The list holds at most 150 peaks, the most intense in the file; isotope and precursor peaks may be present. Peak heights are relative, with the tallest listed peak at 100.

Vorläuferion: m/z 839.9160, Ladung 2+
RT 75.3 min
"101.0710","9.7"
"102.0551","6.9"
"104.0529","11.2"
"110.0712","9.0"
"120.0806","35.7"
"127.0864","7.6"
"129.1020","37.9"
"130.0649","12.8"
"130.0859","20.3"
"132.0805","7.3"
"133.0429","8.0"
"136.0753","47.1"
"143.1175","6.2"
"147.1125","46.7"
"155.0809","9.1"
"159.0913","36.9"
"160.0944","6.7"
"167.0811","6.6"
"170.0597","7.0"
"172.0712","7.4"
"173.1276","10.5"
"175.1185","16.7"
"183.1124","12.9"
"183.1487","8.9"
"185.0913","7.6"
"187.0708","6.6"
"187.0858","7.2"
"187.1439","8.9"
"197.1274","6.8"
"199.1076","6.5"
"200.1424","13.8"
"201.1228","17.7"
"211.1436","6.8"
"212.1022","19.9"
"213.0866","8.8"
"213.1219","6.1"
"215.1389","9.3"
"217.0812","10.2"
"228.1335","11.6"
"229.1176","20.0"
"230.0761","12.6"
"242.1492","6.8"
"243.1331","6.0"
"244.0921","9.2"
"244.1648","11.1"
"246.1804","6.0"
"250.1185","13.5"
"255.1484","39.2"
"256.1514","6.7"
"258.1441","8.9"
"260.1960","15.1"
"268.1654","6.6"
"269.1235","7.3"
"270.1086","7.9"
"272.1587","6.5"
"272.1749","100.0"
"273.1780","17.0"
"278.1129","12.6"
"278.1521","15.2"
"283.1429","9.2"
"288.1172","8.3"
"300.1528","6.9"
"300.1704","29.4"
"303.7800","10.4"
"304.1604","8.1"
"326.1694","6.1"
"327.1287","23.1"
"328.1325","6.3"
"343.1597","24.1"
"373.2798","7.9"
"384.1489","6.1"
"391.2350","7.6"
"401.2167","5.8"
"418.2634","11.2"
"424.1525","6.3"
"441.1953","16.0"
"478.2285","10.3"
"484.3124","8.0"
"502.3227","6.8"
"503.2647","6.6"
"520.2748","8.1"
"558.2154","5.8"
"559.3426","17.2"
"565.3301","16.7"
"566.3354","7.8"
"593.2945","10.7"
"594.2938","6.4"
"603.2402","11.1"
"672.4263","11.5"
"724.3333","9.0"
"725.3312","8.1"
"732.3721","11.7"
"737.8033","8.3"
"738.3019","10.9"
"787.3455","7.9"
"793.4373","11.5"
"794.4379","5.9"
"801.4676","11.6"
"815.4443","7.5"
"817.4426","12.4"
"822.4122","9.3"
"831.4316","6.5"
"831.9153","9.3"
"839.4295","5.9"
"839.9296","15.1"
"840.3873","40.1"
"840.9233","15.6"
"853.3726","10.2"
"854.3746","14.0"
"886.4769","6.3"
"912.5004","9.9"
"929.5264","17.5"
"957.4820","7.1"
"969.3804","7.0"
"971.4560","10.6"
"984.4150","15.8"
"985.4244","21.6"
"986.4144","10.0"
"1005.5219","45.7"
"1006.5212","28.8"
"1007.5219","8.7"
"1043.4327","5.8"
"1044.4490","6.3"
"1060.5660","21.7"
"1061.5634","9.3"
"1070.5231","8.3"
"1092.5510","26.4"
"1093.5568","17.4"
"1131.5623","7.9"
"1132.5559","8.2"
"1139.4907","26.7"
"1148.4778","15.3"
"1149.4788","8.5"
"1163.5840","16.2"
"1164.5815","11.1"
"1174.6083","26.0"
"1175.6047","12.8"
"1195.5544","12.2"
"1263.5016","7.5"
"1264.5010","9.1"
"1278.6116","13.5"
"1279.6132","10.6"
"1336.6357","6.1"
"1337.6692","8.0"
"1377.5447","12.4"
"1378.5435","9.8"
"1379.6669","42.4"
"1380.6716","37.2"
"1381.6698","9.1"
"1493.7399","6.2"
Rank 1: WLTDASPDLDFTAVK [90%]
Precursor error: -4.5 ppm
Share of listed intensity explained: 35%
Cleavages seen: 10 of 14
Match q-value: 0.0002
Protein match: Lipoxygenase homology domain-containing protein 1-like (LOC116308302, A0A6P8J4E4)
Observed mass: 1677.817 Da
Order taken from the database: W1-L2, P7-D8, L9-D10, T12-A13
Peak annotations: [(120.0806, "Imm-F"), (129.1020, "y1-H2O"), (130.0859, "y1-NH3"), (147.1125, "y1"), (159.0913, "Imm-W"), (160.0944, "Imm-W M+1"), (246.1804, "y2"), (270.1086, "internal TDA-H2O"), (272.1587, "internal TAV"), (272.1749, "a2"), (273.1780, "a2 M+1"), (288.1172, "internal TDA"), (300.1704, "b2"), (326.1694, "internal PDL"), (401.2167, "b3"), (418.2634, "y4"), (441.1953, "internal PDLD"), (503.2647, "y9 2+"), (565.3301, "y5"), (566.3354, "y5 M+1"), (793.4373, "y7"), (794.4379, "y7 M+1"), (1005.5219, "y9"), (1006.5212, "y9 M+1"), (1007.5219, "y9 M+2"), (1092.5510, "y10"), (1093.5568, "y10 M+1"), (1163.5840, "y11"), (1164.5815, "y11 M+1"), (1278.6116, "y12"), (1279.6132, "y12 M+1"), (1379.6669, "y13"), (1380.6716, "y13 M+1"), (1381.6698, "y13 M+2")]

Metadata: Organism(s): Actinia fragacea. Conditions of this sample: material: nematocysts; extract: SDT buffer protein extract, trypsin digest. The proteins were cleaved with trypsin. MS used: Q Exactive HF.